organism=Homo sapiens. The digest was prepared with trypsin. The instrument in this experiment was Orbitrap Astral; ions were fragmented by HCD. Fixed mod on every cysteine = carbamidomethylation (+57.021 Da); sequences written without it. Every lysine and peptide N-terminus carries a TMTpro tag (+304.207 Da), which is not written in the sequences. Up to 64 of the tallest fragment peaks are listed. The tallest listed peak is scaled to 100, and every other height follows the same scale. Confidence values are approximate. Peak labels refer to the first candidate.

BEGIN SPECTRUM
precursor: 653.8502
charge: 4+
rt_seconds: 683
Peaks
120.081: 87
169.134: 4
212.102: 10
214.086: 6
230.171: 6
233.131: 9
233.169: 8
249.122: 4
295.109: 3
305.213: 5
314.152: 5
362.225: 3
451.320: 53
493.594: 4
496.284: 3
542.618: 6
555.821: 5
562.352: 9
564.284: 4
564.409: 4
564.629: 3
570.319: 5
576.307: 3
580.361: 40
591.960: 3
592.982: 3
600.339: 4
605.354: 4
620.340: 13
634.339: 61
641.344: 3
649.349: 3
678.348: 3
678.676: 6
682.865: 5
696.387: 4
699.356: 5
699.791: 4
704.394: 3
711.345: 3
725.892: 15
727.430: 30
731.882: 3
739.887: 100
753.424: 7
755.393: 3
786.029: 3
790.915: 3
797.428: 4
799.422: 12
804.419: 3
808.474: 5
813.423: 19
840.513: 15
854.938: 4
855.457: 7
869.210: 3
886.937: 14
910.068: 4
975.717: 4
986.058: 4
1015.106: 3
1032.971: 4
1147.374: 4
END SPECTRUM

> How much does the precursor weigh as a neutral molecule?
2611.372 Da = 4 × (m/z − 1.00728).

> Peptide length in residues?
A total of 17 residues.

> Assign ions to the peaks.
451.32 [y1 +K] | 580.36 [y2 +E] | 727.43 [y3 +F] | 840.51 [y4 +L] | 362.23 [b3^2 +YVR] | 496.28 [b7^2] | 634.34 [b9^2 +FE] | 682.87 [b10^2 +P] | 739.89 [b11^2 +N] | 813.42 [b12^2 +F] | 886.94 [b13^2 +M(ox)] | 562.35 [y2-H2O] | 804.42 [b12-H2O^2] | 649.35 [prec-H2O^4] | 212.10 [int PN] | 295.11 [int FM(ox)] | 120.08 [F immonium] | 305.21 [whole tag]

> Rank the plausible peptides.
YVRPGGGFEPNFM(ox)LFEK
Confidence: confident, 99%
Alternative assignments: n/a

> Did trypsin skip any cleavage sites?
The peptide contains none.

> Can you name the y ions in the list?
y1, y2, y3 and y4.

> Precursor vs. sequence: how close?
The calculated m/z is 653.8511, so the error is -1.4 ppm.